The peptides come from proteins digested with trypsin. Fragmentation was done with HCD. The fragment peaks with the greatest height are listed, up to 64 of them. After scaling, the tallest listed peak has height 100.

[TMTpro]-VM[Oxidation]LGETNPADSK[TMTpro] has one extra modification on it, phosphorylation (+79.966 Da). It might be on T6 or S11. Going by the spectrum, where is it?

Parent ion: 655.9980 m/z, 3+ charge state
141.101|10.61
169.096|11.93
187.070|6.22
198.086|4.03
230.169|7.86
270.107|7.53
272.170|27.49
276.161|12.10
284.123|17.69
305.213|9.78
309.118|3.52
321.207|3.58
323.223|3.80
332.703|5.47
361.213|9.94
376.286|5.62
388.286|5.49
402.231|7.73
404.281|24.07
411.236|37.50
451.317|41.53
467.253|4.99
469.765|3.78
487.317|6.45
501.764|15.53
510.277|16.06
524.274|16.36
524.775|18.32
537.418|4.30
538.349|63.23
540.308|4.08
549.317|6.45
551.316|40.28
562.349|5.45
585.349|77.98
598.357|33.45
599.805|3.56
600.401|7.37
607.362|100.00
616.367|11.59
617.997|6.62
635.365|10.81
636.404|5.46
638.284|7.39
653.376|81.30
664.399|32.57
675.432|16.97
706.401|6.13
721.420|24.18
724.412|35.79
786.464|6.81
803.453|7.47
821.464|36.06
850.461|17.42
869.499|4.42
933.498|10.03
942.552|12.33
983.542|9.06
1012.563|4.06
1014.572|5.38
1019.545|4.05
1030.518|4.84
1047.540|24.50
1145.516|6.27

Assigned site T6: [TMTpro]-VM[Oxidation]LGET[Phospho]NPADSK[TMTpro]. Putting the modification on T6 matches y5++ at 411.236, y2 at 538.349 and y3 at 653.376; putting it on S11 does not.

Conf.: confident, 99%
Peak labels:
451.317 → y1
538.349 → y2
653.376 → y3
724.412 → y4
821.464 → y5
411.236 → y5++
404.281 → b1
551.316 → b2
664.399 → b3
721.420 → b4
850.461 → b5
1145.516 → b7
635.365 → y3-H2O
706.401 → y4-H2O
803.453 → y5-H2O
402.231 → y5-H2O++
487.317 → b2-CH4SO
600.401 → b3-CH4SO
786.464 → b5-CH4SO
933.498 → b6-H3PO4
1047.540 → b7-H3PO4
376.286 → a1
636.404 → a3
141.101 → internal-PA-CO
169.096 → internal-PA
187.070 → internal-GE
284.123 → internal-PAD
305.213 → cleaved tag